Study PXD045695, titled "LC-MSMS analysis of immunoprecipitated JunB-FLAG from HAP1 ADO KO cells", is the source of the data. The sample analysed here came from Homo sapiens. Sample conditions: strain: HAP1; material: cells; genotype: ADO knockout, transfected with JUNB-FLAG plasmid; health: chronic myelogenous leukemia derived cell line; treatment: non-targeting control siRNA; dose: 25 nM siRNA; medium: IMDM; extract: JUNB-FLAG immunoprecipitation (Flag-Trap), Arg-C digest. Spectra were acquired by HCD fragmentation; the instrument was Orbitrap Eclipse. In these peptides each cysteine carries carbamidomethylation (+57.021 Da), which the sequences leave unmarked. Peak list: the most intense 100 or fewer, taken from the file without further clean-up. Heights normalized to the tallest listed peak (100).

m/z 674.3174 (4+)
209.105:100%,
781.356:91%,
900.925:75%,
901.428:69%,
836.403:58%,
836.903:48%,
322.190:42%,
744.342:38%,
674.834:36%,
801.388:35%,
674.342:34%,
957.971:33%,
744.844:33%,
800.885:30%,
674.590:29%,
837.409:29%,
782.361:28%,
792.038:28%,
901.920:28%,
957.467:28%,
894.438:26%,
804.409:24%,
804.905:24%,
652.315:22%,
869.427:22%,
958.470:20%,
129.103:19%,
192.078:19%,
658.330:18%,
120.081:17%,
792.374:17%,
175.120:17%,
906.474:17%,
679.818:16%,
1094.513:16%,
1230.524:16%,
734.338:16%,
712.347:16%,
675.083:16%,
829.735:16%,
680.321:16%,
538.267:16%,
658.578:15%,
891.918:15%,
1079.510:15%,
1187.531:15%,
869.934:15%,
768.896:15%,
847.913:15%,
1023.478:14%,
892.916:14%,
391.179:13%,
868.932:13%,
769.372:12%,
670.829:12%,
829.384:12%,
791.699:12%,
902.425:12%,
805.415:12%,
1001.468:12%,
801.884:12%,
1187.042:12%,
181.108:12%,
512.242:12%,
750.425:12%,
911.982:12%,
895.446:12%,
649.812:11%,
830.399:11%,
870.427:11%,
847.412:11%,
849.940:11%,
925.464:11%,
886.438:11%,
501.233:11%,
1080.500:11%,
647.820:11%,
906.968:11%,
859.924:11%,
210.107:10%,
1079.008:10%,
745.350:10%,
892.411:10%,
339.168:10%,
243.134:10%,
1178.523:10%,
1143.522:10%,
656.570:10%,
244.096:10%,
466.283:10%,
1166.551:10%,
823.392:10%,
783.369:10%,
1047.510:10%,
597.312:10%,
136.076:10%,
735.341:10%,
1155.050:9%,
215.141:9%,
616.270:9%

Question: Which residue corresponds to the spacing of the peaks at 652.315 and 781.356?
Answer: The difference is 129.041, which corresponds to glutamate (E), residue mass 129.043.

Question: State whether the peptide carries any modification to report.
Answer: Yes, it bears oxidation on M16.

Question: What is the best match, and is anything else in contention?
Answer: AHLSENELEALEKNDM[Oxidation]EQMKYR 0.95

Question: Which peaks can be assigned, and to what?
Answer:
imm(Y): 136.076
y1+: 175.120
a2+: 181.108
b2+: 209.105
b2+ iso1: 210.107
int. EL-CO: 215.141
int. EL: 243.134
int. EN: 244.096
b3+: 322.190
b7++: 391.179
y3+: 466.283
y7++: 501.233
b9++: 512.242
b5+: 538.267
y4+: 597.312
y10-CH4SO++: 647.820
b6+: 652.315
y10++: 679.818
y10++ iso1: 680.321
y11++: 744.342
y11++ iso1: 744.844
y11++ iso2: 745.350
b7+: 781.356
b7+ iso1: 782.361
b7+ iso2: 783.369
y19+++: 791.699
y19+++ iso1: 792.038
y19+++ iso2: 792.374
y12++: 800.885
y12++ iso1: 801.388
y12++ iso2: 801.884
y20+++: 829.384
y13++: 836.403
y13++ iso1: 836.903
y13++ iso2: 837.409
b15++: 847.412
b15++ iso1: 847.913
y14-H2O++: 891.918
b8+: 894.438
b8+ iso1: 895.446
y14++: 900.925
y14++ iso1: 901.428
y15-CH4SO++: 925.464
y15++: 957.467
y15++ iso1: 957.971
y15++ iso2: 958.470
y7+: 1001.468
b9+: 1023.478
y17++: 1079.008
y17++ iso1: 1079.510
b10+: 1094.513
y18++: 1143.522
y19-CH4SO++: 1155.050
y19-NH3++: 1178.523
y19++: 1187.042
y9+: 1230.524

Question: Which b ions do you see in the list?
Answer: b2, b3, b5, b6, b7, b8, b9, b10 and b15.

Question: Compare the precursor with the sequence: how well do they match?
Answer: m/z calculated: 674.3179. Resulting error: -0.7 ppm.